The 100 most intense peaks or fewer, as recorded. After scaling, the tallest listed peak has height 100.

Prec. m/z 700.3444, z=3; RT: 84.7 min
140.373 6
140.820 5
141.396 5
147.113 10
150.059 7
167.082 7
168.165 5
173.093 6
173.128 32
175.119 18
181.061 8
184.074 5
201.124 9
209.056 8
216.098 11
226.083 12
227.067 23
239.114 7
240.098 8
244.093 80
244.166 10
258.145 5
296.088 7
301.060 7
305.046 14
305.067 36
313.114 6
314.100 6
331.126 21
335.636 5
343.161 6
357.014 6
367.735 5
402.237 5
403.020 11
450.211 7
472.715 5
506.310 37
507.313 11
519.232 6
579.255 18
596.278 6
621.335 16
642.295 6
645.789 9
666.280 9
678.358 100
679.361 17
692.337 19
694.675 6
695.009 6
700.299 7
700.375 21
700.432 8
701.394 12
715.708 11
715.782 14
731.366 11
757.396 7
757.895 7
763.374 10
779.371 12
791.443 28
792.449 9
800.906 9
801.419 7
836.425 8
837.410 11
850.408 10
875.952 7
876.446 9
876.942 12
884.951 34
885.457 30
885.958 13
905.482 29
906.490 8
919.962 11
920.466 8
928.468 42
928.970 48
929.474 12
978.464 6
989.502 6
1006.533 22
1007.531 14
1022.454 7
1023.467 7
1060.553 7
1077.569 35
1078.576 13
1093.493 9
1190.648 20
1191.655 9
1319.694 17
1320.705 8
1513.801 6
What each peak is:
- y1, 175.119
- y4, 506.310
- y5, 621.335
- y6, 678.358
- y7, 791.443
- y8, 905.482
- y9, 1006.533
- y10, 1077.569
- y11, 1190.648
- y12, 1319.694
- y13²⁺, 757.396
- y14²⁺, 800.906
- y15²⁺, 836.425
- y16²⁺, 884.951
- y17²⁺, 928.468
- b2, 244.093
- b3, 331.126
- b9, 1022.454
- b10, 1093.493
- y9-NH3, 989.502
- y10-NH3, 1060.553
- y16-H2O²⁺, 875.952
- y16-NH3²⁺, 876.446
- y17-NH3²⁺, 919.962
- b2-H2O, 226.083
- b2-NH3, 227.067
- b3-H2O, 313.114
- b3-NH3, 314.100
- b12-H2O²⁺, 645.789
- a2, 216.098
- parent-NH3³⁺, 694.675
- int AT, 173.093
- int SPAS, 343.161
- int PASH[+57.0215], 450.211
- int PASH[+57.0215]E, 579.255
- int PASH[+57.0215]EI, 692.337
- y4 isotope, 507.313
- y6 isotope, 679.361
- parent-NH3³⁺ isotope, 695.009
- y13²⁺ isotope, 757.895
- y7 isotope, 792.449
- y16-NH3²⁺ isotope, 876.942
- y16²⁺ isotope, 885.457
- y16²⁺ 2nd isotope, 885.958
- y8 isotope, 906.490
- y17-NH3²⁺ isotope, 920.466
- y17²⁺ isotope, 928.970
- y17²⁺ 2nd isotope, 929.474
- y9 isotope, 1007.531
- y10 isotope, 1078.576
- y11 isotope, 1191.655
- y12 isotope, 1320.705
Proposed peptides:
1. DQSPASH[+57.0215]EIATNLGDFALR: toss-up, 45%
2. DQSPASH[+57.0215]EIATNLGDFAIR: toss-up, 45%
Neutral mass: 2098.011 Da

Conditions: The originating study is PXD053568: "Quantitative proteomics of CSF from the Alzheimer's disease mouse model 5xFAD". The sample comes from Mus musculus. Experimental condition: material: cerebrospinal fluid. The peptides result from digestion with trypsin. The spectra come from Q Exactive HF, and fragmentation was by HCD.